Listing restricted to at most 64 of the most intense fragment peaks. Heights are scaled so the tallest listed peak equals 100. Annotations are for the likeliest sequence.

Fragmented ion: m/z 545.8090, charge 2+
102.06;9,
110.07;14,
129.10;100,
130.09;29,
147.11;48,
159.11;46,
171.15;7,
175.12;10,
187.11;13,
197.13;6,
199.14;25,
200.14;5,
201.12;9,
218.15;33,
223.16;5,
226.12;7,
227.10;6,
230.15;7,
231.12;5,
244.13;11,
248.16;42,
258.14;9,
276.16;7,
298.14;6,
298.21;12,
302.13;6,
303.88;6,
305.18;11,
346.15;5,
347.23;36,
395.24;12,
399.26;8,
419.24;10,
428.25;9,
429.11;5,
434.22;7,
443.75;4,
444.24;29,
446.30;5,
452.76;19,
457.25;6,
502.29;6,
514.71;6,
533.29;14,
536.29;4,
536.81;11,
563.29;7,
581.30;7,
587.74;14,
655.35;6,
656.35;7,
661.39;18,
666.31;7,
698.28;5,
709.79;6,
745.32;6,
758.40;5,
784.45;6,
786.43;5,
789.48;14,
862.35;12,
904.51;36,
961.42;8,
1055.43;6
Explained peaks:
Imm-E 102.06
y1-H2O 129.10
y1-NH3 130.09
y1 147.11
a2 159.11
b2 187.11
y2-H2O 200.14
y2-NH3 201.12
y2 218.15
int DK 244.13
y5-H2O^2 258.14
b3 302.13
y3 305.18
y7^2 395.24
y4 434.22
y8-H2O^2 443.75
y8-NH3^2 444.24
y8^2 452.76
y9^2 502.29
y5 533.29
parent-H2O^2 536.81
y6 661.39
b7 786.43
y7 789.48
y8 904.51
Leading candidate: SVDKKVESAK (99%)
Matched intensity: 58% | Bond coverage: 9 of 9 | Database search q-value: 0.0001 | Residues the ladder does not order: none

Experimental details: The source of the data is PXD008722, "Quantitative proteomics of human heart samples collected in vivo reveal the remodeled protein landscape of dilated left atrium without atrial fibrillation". The sample material stems from Homo sapiens. Proteins were proteolysed with trypsin. Instrument: Q Exactive; fragmentation: HCD.